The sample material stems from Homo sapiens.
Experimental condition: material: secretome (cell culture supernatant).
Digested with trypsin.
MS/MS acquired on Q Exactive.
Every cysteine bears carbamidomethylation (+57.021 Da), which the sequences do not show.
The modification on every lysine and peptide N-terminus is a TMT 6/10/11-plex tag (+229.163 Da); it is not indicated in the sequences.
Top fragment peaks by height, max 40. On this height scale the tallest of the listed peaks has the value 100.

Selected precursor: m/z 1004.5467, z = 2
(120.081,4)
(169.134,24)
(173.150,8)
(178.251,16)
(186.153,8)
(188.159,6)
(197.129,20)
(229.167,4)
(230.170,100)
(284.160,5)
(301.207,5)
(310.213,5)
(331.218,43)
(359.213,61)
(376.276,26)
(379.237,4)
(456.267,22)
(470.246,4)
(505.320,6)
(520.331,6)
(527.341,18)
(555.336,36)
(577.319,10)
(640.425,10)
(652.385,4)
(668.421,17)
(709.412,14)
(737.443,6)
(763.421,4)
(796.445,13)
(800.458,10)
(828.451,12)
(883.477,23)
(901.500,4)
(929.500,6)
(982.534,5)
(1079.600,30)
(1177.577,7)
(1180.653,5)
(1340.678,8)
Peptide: EPVICTPVSSGFEK
Confidence: 0.99
Other candidates: none found
Modifications: only the fixed ones; Chemical formula: C84[13C]8H148N18[15N]2O27S; Theoretical neutral mass: 2007.0753 Da; Matched intensity: 87%; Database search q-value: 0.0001; From protein: Gem-associated protein 5 (GEMIN5, Q8TEQ6); Location: 802-815; Protein's organism: Homo sapiens; Observed mass: 2007.079 Da; Residues whose order the peaks leave open: none
Annotation: 120.081 is F immonium, 169.134 is int. PV-28, 197.129 is int. PV, 230.170 is tag ion, 284.160 is int. PVS, 310.213 is int. PVI, 331.218 is a1, 359.213 is b1, 376.276 is y1, 456.267 is b2, 470.246 is int. PVIC, 505.320 is y2, 527.341 is a3, 555.336 is b3, 640.425 is a4, 652.385 is y3, 668.421 is b4, 709.412 is y4, 796.445 is y5, 800.458 is a5, 828.451 is b5, 883.477 is y6, 901.500 is a6, 929.500 is b6, 982.534 is y7, 1079.600 is y8, 1180.653 is y9, 1340.678 is y10